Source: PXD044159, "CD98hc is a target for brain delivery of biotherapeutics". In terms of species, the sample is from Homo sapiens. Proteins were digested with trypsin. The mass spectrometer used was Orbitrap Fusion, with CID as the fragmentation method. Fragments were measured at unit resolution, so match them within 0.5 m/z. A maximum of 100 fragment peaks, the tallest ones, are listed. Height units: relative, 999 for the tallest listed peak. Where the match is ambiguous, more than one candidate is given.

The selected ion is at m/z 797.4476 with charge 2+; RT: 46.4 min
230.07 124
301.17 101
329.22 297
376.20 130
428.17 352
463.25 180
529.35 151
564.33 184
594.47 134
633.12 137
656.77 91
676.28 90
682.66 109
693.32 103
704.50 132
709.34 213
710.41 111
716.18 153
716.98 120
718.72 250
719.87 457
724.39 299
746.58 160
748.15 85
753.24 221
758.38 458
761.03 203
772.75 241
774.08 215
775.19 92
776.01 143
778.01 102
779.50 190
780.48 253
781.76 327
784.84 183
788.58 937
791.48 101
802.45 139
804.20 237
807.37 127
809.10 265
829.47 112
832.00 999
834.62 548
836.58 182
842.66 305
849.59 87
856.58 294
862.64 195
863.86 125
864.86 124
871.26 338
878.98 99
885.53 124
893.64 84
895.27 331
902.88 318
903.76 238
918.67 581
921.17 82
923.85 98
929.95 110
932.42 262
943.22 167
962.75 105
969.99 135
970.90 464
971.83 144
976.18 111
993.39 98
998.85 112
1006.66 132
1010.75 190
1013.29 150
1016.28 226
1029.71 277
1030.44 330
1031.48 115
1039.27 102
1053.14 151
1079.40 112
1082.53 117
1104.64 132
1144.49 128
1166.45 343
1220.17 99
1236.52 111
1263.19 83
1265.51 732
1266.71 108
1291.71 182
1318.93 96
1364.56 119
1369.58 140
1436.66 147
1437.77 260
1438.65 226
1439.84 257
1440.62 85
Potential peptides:
* [TMT6plex]-VVTFC[Carbamidomethyl]GHTSK[TMT6plex] (prob. 99%)
PTMs: a TMT 6/10/11-plex tag on the N-terminus, carbamidomethylation on C5 and a TMT 6/10/11-plex tag on K10 | Monoisotopic mass: 1592.8750 Da | Protein match: Complement C1q subcomponent subunit C (C1QC, P02747) | Position in protein: 189-198 | Taxon: Homo sapiens | Residues the ladder does not order: G6-H7
Ion assignments:
301.17	a1
329.22	b1
376.20	y1
428.17	b2
463.25	y2
529.35	b3
564.33	y3
676.28	b4
758.38	y5
788.58	p-H2O(2+)
1030.44	b7
1031.48	b7 iso1
1166.45	y8
1265.51	y9
1266.71	y9 iso1